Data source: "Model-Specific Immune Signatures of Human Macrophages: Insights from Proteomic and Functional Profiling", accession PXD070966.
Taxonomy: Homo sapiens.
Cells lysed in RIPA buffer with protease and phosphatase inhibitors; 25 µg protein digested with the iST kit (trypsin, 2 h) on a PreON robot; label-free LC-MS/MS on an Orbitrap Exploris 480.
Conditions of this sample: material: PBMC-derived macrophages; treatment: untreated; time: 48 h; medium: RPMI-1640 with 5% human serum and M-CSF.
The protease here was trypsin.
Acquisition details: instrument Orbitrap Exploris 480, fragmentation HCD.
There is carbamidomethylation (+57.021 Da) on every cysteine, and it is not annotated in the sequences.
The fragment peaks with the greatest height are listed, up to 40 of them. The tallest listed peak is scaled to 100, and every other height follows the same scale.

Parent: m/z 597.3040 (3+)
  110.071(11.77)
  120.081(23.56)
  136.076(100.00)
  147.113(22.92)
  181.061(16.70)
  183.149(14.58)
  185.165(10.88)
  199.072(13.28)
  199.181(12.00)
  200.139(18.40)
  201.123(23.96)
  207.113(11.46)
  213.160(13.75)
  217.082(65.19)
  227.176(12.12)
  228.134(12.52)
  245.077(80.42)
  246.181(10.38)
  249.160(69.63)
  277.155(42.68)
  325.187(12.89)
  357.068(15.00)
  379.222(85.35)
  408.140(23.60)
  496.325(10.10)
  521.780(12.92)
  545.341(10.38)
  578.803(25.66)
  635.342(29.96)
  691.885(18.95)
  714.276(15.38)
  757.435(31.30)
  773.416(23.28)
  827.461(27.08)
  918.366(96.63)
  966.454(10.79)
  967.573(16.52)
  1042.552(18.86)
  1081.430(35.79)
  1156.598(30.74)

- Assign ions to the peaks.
  y1 (147.11); y2 (246.18); y4 (496.33); y7 (827.46); y9 (1042.55); y9^2 (521.78); y10 (1156.60); y10^2 (578.80); y11^2 (635.34); y12^2 (691.89); y13^2 (773.42); b2 (245.08); b3 (408.14); a2 (217.08); int IV-CO (185.17); int LI-CO (199.18); int IN-CO (200.14); int IV (213.16); int LI (227.18); int IN (228.13); int YL-CO (249.16); int YL (277.16); imm H (110.07); imm Y (136.08)

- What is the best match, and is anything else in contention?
  DEYLINSQTTEHIVK
Probability: 99%